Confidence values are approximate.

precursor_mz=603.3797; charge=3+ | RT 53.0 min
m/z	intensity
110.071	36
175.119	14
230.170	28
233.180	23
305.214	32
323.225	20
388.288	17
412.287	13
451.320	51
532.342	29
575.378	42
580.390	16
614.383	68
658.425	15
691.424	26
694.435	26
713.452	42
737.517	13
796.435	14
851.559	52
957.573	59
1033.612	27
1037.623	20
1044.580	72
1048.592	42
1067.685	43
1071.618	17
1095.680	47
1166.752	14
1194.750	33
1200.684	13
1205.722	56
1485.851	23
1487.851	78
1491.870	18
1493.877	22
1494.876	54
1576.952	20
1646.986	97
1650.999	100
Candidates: {"[+304.2071]-K[+304.2071]NPFVYK[+304.2071]": "99%"}
Chemical formula: C68[13C]21H141N13[15N]6O19; Species: Rattus norvegicus; Neutral mass: 1807.117 Da; Order taken from the database: P3-F4
Marked peaks: tag ion = 305.214; y1+ = 451.320; y2+ = 614.383; y3+ = 713.452; b1+ = 737.517; b2+ = 851.559; y5+ = 957.573; a4+ = 1067.685; y6+ = 1071.618; b4+ = 1095.680; a5+ = 1166.752; b5+ = 1194.750

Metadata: The sample was obtained from Rattus norvegicus. Sample details: material: hippocampus; time: aged (70 weeks old at start); tmt mix: ethanol gavage and water gavage rats; fraction: 1. Digestion of the proteins employed trypsin. Data acquired on Q Exactive HF.